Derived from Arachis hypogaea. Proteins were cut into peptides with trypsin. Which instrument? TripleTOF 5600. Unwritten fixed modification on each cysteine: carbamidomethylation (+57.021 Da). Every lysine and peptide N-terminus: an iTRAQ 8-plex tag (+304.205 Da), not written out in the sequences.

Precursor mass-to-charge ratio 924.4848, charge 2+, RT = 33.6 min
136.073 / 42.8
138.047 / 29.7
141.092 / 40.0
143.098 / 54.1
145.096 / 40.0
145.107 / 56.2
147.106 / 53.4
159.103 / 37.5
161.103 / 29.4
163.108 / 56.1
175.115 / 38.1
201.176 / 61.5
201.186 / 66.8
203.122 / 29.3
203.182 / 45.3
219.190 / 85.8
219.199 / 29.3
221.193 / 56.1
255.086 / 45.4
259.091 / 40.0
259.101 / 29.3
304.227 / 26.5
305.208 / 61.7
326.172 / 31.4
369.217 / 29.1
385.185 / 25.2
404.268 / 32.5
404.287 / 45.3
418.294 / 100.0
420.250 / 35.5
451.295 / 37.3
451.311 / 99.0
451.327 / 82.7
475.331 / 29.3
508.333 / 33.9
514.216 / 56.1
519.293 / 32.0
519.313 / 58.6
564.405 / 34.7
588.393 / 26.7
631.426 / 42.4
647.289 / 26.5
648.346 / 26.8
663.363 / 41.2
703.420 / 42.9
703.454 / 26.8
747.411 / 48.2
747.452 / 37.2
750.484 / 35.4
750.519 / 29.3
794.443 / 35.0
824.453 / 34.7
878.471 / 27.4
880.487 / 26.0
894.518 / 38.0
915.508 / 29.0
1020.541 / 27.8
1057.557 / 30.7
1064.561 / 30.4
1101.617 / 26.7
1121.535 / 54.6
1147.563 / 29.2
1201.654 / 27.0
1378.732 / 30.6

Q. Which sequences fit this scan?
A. VDEVMNEYLK - 0.99

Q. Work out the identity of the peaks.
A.
- b1, 404.287
- y1, 451.311
- b2, 519.313
- y2, 564.405
- b3, 648.346
- b4, 747.411
- b5, 878.471
- p-H2O++, 915.508
- b7, 1121.535